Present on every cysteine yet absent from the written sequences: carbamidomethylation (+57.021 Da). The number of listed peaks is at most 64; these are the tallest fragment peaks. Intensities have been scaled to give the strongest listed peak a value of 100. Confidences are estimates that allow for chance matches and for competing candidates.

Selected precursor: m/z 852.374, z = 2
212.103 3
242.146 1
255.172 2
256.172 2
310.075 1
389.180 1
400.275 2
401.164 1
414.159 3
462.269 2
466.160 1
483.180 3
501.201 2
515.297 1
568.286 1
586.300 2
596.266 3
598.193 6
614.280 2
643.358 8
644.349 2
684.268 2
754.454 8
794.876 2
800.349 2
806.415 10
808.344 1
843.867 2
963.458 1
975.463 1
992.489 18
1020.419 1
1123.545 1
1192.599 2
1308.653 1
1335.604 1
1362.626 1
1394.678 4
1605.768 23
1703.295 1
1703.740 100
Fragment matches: 212.10: b3-H3PO4, 310.08: b3, 414.16: b5-H3PO4, 501.20: b6-H3PO4, 515.30: y4, 614.28: b7-H3PO4, 643.36: y6, 800.35: b8-H3PO4, 806.42: y7, 843.87: precursor-NH3^2, 975.46: y8-NH3, 992.49: y8, 1192.60: y10, 1362.63: b13-H3PO4, 1394.68: y12, 1703.74: precursor
Rank 1: S[+79.9663]AASDSIWYGADRPK (99%)
Chemical formula: C71H107N20O27P; Intensity explained: 69%; Backbone bonds with an ion: 6 of 14; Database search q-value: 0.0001; Residues whose order the peaks leave open: S1-A3, S4-D5, S6-I7, G10-A11, D12-K15

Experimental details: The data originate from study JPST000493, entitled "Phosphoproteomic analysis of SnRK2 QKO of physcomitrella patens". Experimental condition: organism: Physcomitrella patens. Digestion enzyme: trypsin. Spectra were acquired on TripleTOF 5600.